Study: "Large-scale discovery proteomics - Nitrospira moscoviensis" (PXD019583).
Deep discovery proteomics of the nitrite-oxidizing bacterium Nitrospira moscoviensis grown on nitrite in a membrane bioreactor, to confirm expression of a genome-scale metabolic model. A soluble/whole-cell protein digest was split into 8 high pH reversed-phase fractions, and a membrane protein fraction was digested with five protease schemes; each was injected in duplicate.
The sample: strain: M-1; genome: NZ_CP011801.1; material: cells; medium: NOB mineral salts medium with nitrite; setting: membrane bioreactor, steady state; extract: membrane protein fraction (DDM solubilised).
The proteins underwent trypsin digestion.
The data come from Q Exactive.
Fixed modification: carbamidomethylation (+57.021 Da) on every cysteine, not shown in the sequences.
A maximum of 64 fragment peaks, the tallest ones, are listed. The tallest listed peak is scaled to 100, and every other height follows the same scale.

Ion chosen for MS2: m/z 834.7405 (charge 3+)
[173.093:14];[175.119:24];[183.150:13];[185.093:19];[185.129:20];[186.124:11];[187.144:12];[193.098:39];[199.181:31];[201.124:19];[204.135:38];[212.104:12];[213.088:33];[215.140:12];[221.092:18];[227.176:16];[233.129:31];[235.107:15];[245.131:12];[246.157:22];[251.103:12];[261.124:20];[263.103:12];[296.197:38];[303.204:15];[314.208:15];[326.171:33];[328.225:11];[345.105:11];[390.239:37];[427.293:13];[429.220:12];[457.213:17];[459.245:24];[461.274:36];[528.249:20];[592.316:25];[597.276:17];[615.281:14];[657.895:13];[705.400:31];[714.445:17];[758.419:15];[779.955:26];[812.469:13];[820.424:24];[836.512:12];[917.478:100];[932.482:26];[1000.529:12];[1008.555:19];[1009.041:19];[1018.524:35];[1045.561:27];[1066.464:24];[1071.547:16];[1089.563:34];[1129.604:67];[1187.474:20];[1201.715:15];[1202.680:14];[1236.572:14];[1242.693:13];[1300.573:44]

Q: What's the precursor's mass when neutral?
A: The expression (m/z − 1.00728) × 3 evaluates to 2501.200 Da.

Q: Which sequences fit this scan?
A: IKGGWM[Oxidation]DFDYAIATPDLMASVGK
Probability: 99%

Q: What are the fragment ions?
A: 204.135 y2; 303.204 y3; 390.239 y4; 461.274 y5; 592.316 y6; 705.400 y7; 820.424 y8; 917.478 y9; 459.245 y9^2+; 1018.524 y10; 1089.563 y11; 1066.464 b9; 1300.573 b11; 186.124 y2-H2O; 1071.547 y11-H2O; 1236.572 b11-CH4SO; 326.171 int PDL; 457.213 int PDLM; 528.249 int PDLMA; 615.281 int PDLMAS
Probable second peptide in the scan: VTLILPGYPGLLADAR, charge 2, m/z 834.99; its peaks: 175.119 y1; 201.124 b2; 246.157 y2; 314.208 b3; 427.293 b4; 812.469 y8; 1129.604 y11; 1242.693 y12